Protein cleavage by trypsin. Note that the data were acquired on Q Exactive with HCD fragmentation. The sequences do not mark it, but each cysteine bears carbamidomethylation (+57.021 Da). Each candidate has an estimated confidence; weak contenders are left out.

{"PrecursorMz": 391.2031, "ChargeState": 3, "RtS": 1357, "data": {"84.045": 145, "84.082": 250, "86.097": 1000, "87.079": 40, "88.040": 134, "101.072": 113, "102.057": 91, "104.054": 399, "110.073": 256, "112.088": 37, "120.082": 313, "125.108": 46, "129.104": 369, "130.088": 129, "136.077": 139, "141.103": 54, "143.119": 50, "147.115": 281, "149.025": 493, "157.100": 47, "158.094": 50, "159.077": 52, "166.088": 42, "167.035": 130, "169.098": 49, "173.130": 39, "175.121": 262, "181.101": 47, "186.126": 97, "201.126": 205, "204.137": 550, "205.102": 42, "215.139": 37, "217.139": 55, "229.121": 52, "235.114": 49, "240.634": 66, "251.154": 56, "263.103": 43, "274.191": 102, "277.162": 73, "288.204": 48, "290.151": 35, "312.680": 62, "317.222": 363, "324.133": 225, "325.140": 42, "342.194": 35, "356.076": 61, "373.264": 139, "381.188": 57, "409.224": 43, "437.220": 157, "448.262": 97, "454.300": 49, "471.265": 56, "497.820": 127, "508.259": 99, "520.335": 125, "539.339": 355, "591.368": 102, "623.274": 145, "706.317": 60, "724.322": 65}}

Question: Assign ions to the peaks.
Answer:
mz,ion
147.115,y1
204.137,y2
317.222,y3
448.262,y4
324.133,b3
437.220,b4
508.259,b5
623.274,b6
724.322,b7
129.104,y1-18
130.088,y1-17
186.126,y2-18
706.317,b7-18
88.040,a1
159.077,a2
409.224,a4
251.154,HL internal
84.082,Imm-K-17
86.097,Imm-L/I
104.054,Imm-M
110.073,Imm-H

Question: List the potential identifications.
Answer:
1. DAHLADTMIGK, 0.99

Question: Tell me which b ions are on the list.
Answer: b3, b4, b5, b6 and b7.

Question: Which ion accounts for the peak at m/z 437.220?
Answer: For m/z 437.220, the assignment is b4: the first 4 residues (DAHL), charge 1+.

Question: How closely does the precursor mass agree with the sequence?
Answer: The mass error is +14.6 ppm, as the calculated m/z is 391.1974.

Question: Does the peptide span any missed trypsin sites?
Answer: No, none.